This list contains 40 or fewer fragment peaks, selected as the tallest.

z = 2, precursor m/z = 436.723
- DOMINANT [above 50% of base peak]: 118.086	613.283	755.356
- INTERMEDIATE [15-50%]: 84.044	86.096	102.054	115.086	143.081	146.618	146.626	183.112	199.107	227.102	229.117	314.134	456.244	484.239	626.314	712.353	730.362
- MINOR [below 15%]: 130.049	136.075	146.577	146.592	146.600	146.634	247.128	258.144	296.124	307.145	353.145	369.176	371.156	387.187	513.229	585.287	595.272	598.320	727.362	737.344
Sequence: AAPESGLEV
How sure: confident
Alternative assignments: none
Modified residues: none
Monoisotopic mass: 871.4287 Da
Explained intensity: 82%
Bond coverage: 5 of 8
Source protein: Segment polarity protein dishevelled homolog DVL-2 (DVL2, O14641)
Observed mass: 871.431 Da
Order taken from the database: P3-E4, S5-G6
Matched peaks:
- imm(E-H2O), 84.044
- imm(L/I), 86.096
- imm(E), 102.054
- a2, 115.086
- y1, 118.086
- b2, 143.081
- internal PE-CO, 199.107
- internal PE, 227.102
- y2-H2O, 229.117
- y2, 247.128
- internal SGL, 258.144
- internal PES-H2O, 296.124
- internal PES, 314.134
- b4, 369.176
- internal PESG, 371.156
- internal ESGL, 387.187
- internal PESGL, 484.239
- b6, 513.229
- a7, 598.320
- internal PESGLE, 613.283
- b7, 626.314
- y7-H2O, 712.353
- a8, 727.362
- y7, 730.362
- b8-H2O, 737.344
- b8, 755.356

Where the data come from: Source species: Homo sapiens. The sample: run type: fraction series; strain: SK-N-MC expressing HLA-A*02:01; material: cells; health: Ewing sarcoma; treatment: untreated; extract: HLA class I peptides (bb7.2 immunoprecipitation); fraction: 5. Undigested sample; no protease applied. Instrument: Orbitrap Fusion.